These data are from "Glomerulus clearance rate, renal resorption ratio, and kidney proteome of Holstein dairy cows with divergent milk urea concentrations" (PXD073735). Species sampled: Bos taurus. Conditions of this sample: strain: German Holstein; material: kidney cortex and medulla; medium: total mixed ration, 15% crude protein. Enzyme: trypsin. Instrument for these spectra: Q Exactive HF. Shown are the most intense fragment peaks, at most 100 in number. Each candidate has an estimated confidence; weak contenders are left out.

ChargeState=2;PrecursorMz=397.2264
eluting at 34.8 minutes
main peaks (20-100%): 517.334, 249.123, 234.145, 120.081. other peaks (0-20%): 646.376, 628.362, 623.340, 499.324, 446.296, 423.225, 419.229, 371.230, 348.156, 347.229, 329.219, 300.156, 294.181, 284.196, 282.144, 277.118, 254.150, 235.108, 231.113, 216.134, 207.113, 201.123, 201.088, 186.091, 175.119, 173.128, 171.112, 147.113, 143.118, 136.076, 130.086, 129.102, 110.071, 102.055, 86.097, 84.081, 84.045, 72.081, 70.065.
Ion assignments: 120.081 [imm F]; 249.123 [a2]; 517.334 [y5]; 234.145 [y2]; 277.118 [b2]; 347.229 [y3]; 646.376 [y6]; 86.097 [imm L/I]; 143.118 [int(AV-CO)]; 147.113 [y1]; 72.081 [imm V]; 171.112 [int(AV)]; 129.102 [y1-H2O]; 84.081 [imm K-NH3]; 102.055 [imm E]; 446.296 [y4]; 216.134 [y2-H2O]; 300.156 [int(EAV)]; 348.156 [b3]; 130.086 [y1-NH3]; 201.123 [int(LS)]; 628.362 [y6-H2O]; 284.196 [int(AVL)]; 201.088 [int(EA)]; 173.128 [int(LS-CO)]; 371.230 [int(AVLS)]; 84.045 [imm E-H2O]; 499.324 [y5-H2O]; 282.144 [int(EAV-H2O)]; 329.219 [y3-H2O]
Leading candidate: FEAVLSK [confident]
PTMs: none
Calculated monoisotopic mass: 792.4382 Da
Bond coverage: 6 of 6